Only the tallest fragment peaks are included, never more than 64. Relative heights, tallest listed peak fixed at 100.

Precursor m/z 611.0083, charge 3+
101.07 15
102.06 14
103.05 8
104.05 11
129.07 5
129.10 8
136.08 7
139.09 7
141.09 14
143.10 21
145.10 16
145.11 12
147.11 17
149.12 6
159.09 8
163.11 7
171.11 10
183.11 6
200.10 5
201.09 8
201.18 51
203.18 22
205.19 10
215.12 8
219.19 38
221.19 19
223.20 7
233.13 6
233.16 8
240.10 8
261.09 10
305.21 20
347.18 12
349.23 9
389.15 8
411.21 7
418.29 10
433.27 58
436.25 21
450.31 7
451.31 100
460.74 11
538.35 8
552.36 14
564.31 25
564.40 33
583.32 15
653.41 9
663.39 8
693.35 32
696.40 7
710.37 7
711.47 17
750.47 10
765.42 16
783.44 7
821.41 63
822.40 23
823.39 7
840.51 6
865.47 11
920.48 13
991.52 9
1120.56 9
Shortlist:
1. (+304.21)-QMEQVAQ(+0.98)FLK(+304.21) [0.98]
Mods: an iTRAQ 8-plex tag on the N-terminus, deamidation on Q7 and an iTRAQ 8-plex tag on K10
Molecular formula: C68[13C]14H135N19[15N]2O23S
Monoisotopic mass: 1830.0171 Da
Error: -7.6 ppm
Organism: Homo sapiens
Residues the ladder does not order: none
Annotation: 101.07 imm Q, 102.06 imm E, 104.05 imm M, 305.21 cleaved tag, 389.15 int(MEQ), 433.27 b1, 451.31 y1, 564.31 b2, 564.40 y2, 693.35 b3, 711.47 y3, 821.41 b4, 840.51 y4, 920.48 b5, 991.52 b6, 1120.56 b7

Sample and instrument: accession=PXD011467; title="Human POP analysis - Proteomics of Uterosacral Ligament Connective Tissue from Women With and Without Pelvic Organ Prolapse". The sample was sourced from Homo sapiens. Sample conditions: material: uterosacral ligament connective tissue. Proteolysis: trypsin. MS instrument: Q Exactive.